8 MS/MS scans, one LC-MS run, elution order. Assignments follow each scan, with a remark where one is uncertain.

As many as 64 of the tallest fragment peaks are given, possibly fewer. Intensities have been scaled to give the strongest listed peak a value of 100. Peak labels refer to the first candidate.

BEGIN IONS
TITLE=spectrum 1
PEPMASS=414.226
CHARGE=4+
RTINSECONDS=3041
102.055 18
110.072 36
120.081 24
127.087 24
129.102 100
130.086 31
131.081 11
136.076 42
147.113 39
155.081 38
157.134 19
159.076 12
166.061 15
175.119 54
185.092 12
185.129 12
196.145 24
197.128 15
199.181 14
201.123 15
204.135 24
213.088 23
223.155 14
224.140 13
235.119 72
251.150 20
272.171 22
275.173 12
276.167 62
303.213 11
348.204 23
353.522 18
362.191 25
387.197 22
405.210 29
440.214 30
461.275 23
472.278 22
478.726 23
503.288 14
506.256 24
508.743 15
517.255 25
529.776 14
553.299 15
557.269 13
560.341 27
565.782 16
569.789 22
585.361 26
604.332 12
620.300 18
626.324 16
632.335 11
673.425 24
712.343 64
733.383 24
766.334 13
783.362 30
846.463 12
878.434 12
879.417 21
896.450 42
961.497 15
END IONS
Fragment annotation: 147.113 is y1, 626.324 is y5, 478.726 is y8 2+, 472.278 is b4, 585.361 is b5, 129.102 is y1-H2O, 130.086 is y1-NH3, 102.055 is E immonium, 110.072 is H immonium
Interpretation: KLTEIINTDHENVK [90%]
PTMs: none; Molecular formula: C71H120N20O25; Observed mass: 1652.875 Da

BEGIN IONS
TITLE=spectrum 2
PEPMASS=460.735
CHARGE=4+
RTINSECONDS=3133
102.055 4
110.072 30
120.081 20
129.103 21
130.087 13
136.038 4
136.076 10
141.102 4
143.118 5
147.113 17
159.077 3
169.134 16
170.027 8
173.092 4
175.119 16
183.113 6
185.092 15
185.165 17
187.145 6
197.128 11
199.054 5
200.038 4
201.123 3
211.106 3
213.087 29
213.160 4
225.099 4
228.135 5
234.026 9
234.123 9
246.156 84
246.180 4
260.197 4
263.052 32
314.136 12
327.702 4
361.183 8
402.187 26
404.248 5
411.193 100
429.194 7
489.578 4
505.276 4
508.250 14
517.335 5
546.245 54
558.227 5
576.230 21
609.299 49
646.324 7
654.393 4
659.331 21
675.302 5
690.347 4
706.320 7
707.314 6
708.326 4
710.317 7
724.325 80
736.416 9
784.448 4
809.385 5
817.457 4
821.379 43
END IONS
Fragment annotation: 147.113 is y1, 246.180 is y2, 404.248 is y4, 517.335 is y5, 654.393 is y6, 327.702 is y6 2+, 817.457 is y7, 228.135 is b2, 129.103 is y1-H2O, 130.087 is y1-NH3, 211.106 is b2-NH3, 710.317 is b12-NH3 2+, 102.055 is E immonium, 110.072 is H immonium, 120.081 is F immonium, 136.076 is Y immonium
Interpretation: LNFSHGTHEYHLGTVK [90%]
PTMs: none; Molecular formula: C83H122N24O24; Observed mass: 1838.911 Da

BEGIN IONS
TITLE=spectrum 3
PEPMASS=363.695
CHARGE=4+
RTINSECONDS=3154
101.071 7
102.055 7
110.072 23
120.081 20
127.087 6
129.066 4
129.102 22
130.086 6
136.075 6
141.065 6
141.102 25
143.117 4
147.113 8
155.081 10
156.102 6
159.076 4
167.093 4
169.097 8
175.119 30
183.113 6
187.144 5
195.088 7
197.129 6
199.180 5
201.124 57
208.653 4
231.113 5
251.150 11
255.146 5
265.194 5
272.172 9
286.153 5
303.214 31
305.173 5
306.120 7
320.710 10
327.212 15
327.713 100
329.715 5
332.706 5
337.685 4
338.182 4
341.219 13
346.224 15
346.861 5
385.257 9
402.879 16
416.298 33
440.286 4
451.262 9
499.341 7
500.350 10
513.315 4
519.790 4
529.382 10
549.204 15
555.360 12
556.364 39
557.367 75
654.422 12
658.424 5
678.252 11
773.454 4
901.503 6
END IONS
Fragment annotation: 175.119 is y1, 303.214 is y2, 416.298 is y3, 208.653 is y3 2+, 529.382 is y4, 265.194 is y4 2+, 658.424 is y5, 329.715 is y5 2+, 773.454 is y6, 901.503 is y8, 451.262 is y8 2+, 519.790 is y9 2+, 346.861 is y9 3+, 320.710 is y5-H2O 2+, 201.124 is a2, 101.071 is Q immonium, 102.055 is E immonium, 110.072 is H immonium
Interpretation: DLQGHGADELIKR [99%]
PTMs: none; Molecular formula: C61H102N20O21; Observed mass: 1450.751 Da

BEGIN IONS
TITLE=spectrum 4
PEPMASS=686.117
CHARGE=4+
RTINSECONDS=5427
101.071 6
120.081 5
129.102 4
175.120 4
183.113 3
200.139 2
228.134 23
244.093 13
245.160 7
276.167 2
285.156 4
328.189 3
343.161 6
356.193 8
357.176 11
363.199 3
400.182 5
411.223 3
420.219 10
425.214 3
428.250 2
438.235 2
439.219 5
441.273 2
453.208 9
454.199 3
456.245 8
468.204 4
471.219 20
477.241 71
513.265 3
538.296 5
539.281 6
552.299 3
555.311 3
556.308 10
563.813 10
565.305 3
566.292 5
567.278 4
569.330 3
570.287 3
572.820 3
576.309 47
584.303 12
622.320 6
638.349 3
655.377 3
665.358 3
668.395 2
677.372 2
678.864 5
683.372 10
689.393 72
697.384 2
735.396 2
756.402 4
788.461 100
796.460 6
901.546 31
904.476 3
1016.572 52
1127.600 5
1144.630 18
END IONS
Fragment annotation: 904.476 is y9, 565.305 is y11 2+, 622.320 is y13 2+, 678.864 is y14 2+, 735.396 is y15 2+, 756.402 is b6, 129.102 is y1-H2O, 101.071 is Q immonium, 120.081 is F immonium
Interpretation: TIYHLQPSGQFIIGGPQSDAGLTGRK [60%]; else other [40%]
Observed mass: 2740.439 Da
Further peaks fit a co-eluting peptide: AGVQDIVLVGGSTR [z=2] - 175.120 is y1, 228.134 is b3, 276.167 is y2, 356.193 is b4, 363.199 is y3, 420.219 is y4, 471.219 is b5, 477.241 is y5, 576.309 is y6, 584.303 is b6, 683.372 is b7, 689.393 is y7, 788.461 is y8, 901.546 is y9, 1016.572 is y10, 1144.630 is y11

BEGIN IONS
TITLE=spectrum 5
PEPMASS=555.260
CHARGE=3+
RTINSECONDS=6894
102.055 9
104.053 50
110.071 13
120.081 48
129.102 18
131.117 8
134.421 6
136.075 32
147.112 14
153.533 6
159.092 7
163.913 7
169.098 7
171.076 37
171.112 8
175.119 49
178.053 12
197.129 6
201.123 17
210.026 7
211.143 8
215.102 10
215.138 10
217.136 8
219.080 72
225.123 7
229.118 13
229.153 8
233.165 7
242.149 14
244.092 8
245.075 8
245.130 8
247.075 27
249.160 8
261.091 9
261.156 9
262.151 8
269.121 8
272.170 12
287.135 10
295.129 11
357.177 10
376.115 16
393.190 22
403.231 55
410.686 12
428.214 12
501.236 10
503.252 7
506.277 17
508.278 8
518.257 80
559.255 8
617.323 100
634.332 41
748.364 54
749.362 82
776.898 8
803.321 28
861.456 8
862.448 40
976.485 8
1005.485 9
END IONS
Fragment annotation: 175.119 is y1, 403.231 is y3, 518.257 is y4, 617.323 is y5, 748.364 is y6, 861.456 is y7, 976.485 is y8, 242.149 is b2, 428.214 is b4, 559.255 is b5, 803.321 is b7, 287.135 is y2-NH3, 501.236 is y4-NH3, 225.123 is b2-NH3, 376.115 is internal MED, 102.055 is E immonium, 104.053 is M immonium
Interpretation: LQGEMEDLMVDVER [99%]
PTMs: none; Molecular formula: C68H114N18O26S2; Observed mass: 1662.758 Da

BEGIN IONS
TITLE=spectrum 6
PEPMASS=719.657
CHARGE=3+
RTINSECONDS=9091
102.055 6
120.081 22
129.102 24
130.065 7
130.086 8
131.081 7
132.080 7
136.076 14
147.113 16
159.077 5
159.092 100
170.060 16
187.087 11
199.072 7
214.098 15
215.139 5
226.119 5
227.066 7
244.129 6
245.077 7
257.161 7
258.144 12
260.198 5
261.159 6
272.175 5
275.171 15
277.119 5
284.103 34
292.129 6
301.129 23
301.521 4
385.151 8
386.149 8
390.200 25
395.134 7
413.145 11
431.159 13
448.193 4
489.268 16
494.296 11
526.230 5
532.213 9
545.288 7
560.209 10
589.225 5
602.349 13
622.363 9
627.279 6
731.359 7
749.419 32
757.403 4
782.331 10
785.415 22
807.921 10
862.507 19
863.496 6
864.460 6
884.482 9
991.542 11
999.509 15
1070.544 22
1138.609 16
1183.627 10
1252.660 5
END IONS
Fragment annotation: 147.113 is y1, 782.331 is y6, 159.077 is b2, 129.102 is y1-H2O, 130.086 is y1-NH3, 589.225 is b6-H2O, 131.081 is a2, 102.055 is E immonium, 120.081 is F immonium, 136.076 is Y immonium
Interpretation: SAFDDAIAELDNLNEDNYK [60%]; else other [40%]
Observed mass: 2155.949 Da
Further peaks fit a co-eluting peptide: WNFEIFLVDQK [z=2] - 275.171 is y2, 301.129 is b2, 390.200 is y3, 489.268 is y4, 602.349 is y5, 749.419 is y6, 862.507 is y7, 991.542 is y8, 1138.609 is y9, 1252.660 is y10

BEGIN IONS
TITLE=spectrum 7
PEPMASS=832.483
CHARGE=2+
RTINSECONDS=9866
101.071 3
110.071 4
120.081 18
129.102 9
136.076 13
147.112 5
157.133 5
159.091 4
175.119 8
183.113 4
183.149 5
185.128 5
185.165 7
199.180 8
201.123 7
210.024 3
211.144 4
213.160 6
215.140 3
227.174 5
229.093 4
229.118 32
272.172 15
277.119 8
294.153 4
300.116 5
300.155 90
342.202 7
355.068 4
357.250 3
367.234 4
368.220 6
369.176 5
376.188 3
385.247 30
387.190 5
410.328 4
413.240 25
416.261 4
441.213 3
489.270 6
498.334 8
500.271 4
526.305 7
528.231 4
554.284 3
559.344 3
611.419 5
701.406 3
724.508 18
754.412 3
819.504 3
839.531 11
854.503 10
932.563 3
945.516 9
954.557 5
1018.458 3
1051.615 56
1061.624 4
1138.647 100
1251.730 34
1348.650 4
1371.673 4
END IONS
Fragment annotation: 175.119 is y1, 272.172 is y2, 498.334 is y4, 611.419 is y5, 724.508 is y6, 839.531 is y7, 954.557 is y8, 1051.615 is y9, 526.305 is y9 2+, 1138.647 is y10, 1251.730 is y11, 229.118 is b2, 300.155 is b3, 413.240 is b4, 201.123 is a2, 385.247 is a4, 157.133 is internal AL-CO, 183.149 is internal LP-CO, 185.128 is internal AL, 199.180 is internal LI-CO, 211.144 is internal LP, 227.174 is internal LI, 300.116 is internal SPD, 342.202 is internal DLL, 554.284 is internal PDDLL
Interpretation: LDALISPDDLLILPR [99%]
PTMs: none; Molecular formula: C76H130N18O23; Observed mass: 1662.951 Da

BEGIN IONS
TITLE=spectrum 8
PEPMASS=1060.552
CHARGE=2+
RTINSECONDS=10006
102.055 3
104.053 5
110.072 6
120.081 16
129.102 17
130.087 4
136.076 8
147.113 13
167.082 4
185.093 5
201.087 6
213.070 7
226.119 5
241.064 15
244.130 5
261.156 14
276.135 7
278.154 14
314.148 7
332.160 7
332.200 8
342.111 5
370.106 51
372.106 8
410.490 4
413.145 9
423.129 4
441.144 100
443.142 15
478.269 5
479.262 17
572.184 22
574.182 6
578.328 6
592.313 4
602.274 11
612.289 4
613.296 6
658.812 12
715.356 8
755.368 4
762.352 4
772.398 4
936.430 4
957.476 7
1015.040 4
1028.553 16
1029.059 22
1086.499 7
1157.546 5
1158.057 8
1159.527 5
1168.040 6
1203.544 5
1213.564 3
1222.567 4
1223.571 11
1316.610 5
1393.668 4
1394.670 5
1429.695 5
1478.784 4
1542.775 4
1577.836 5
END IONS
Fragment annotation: 147.113 is y1, 261.156 is y2, 479.262 is y4, 578.328 is y5, 1203.544 is b10, 602.274 is b10 2+, 1316.610 is b11, 658.812 is b11 2+, 1429.695 is b12, 715.356 is b12 2+, 1542.775 is b13, 129.102 is y1-H2O, 130.087 is y1-NH3, 244.130 is y2-NH3, 1478.784 is b13-CH4SO, 1028.553 is parent-CH4SO 2+, 102.055 is E immonium, 104.053 is M immonium, 120.081 is F immonium, 1029.059 is parent-CH4SO 2+ isotope
Interpretation: M(ox)LNEDELRDAILLVFANK [90%]
PTMs: oxidation on M1; Molecular formula: C93H154N24O30S; Observed mass: 2119.089 Da
Further peaks fit a co-eluting peptide: C(cam)PEAMFQPSFLGMESAGIHETTYNSIMK [z=3] - 278.154 is y2, 478.269 is y4, 592.313 is y5, 957.476 is y8, 1223.571 is y10

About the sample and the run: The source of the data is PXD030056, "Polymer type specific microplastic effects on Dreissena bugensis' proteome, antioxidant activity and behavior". organism=Dreissena rostriformis bugensis. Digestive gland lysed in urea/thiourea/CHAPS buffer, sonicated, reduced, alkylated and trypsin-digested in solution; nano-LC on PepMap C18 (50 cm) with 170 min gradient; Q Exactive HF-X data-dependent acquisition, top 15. Conditions of this sample: material: digestive gland. The proteins underwent trypsin digestion. Spectrometer: Q Exactive HF-X.